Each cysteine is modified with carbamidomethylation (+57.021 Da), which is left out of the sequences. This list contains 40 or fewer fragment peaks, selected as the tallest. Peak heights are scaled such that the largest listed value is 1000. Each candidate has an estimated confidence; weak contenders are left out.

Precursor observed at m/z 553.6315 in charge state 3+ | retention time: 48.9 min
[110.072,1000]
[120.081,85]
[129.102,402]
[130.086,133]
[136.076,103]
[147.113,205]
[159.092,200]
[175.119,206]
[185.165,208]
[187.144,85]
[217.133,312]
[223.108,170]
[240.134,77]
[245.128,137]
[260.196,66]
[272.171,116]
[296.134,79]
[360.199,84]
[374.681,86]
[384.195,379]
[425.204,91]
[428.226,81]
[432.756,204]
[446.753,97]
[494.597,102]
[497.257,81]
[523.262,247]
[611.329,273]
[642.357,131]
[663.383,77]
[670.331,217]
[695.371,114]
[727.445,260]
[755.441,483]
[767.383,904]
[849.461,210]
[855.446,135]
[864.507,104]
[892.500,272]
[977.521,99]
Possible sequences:
#1 ISRPTSLHPFNAYR	90%
Chemical formula: C75H115N23O20
Precursor error: +2.3 ppm
Intensity explained: 59%
Cleavages seen: 6 of 13
Protein match: anthranilate synthase (A0A0F7SWV7)
Taxon: Phaffia rhodozyma
Peak annotations:
- H immonium, 110.072
- y6+, 767.383
- b7+, 755.441
- y6++, 384.195
- int. PF-CO, 217.133
- b8+, 892.500
- a7+, 727.445
- y4+, 523.262
- y5+, 670.331
- y1+, 175.119
- int. PF, 245.128
- b6+, 642.357
- a8+, 864.507
- Y immonium, 136.076
- b8++, 446.753
- F immonium, 120.081

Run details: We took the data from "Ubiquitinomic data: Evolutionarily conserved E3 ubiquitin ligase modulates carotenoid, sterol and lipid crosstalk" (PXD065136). Organism of origin: Phaffia rhodozyma. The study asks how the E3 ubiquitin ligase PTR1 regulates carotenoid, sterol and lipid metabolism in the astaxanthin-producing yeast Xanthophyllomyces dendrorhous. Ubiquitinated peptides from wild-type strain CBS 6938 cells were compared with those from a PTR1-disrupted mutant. enzyme=trypsin. Instrument used: Q Exactive HF-X. Fragmentation used: HCD.